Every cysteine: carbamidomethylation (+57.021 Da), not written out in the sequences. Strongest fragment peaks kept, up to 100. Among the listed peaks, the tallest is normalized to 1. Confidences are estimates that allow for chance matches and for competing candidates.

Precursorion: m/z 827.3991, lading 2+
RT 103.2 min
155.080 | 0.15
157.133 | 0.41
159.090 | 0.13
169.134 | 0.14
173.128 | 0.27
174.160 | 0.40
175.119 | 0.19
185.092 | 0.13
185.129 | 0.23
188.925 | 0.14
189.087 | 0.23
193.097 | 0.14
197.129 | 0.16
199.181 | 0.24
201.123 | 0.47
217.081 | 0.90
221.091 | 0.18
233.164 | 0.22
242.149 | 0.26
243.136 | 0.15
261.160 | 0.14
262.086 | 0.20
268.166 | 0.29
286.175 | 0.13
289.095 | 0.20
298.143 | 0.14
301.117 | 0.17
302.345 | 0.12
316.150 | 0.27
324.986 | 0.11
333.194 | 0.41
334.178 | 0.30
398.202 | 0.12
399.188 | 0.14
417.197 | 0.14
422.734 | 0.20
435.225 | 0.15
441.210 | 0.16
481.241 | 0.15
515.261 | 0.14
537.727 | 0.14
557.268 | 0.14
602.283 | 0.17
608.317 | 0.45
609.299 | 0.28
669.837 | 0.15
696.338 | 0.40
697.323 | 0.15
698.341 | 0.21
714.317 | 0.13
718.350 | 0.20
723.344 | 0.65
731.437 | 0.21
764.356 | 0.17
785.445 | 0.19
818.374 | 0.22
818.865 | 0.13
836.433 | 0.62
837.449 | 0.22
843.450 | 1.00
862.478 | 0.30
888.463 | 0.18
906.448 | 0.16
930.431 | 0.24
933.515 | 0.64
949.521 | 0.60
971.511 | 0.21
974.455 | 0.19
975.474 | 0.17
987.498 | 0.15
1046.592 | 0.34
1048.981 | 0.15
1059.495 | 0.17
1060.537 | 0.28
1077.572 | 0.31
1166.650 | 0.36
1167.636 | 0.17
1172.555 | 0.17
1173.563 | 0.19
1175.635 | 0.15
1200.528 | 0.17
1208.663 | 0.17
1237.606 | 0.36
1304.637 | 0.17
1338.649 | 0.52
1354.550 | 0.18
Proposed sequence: SEVTCQLIDFQWK (almost certain, 99%)
Formula: C74H112N18O23S
Theoretical neutral mass: 1652.7868 Da
Error: -1.9 ppm
Explained intensity: 31%
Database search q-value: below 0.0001
Protein: COMM domain-containing protein 6 (Commd6, A0A8C2MZI9)
Location: 15-27
Species: Cricetulus griseus
Observed mass: 1652.784 Da
Order not fixed by the main ion series: S1-E2, F10-Q11, W12-K13
Explained peaks: 217.081 = b2, 723.344 = y5, 836.433 = y6, 949.521 = y7, 1338.649 = y10, 608.317 = y4, 333.194 = y2, 1237.606 = y9, 1077.572 = y8, 1060.537 = y8-NH3, 316.150 = b3, 189.087 = a2, 818.374 = b7, 669.837 = y10 2+, 417.197 = b4, 399.188 = b4-H2O, 298.143 = b3-H2O, 515.261 = CQLI internal, 159.090 = imm. W

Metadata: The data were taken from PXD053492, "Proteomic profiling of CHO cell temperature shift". Biological source: Cricetulus griseus. Recorded for this sample: strain: CHO-K1 (monoclonal antibody producing); material: cells; medium: SFM-II; treatment: 37 °C (no shift). Protein digestion was performed with trypsin. Mass spectrometer: Orbitrap Eclipse. Fragmentation method: HCD.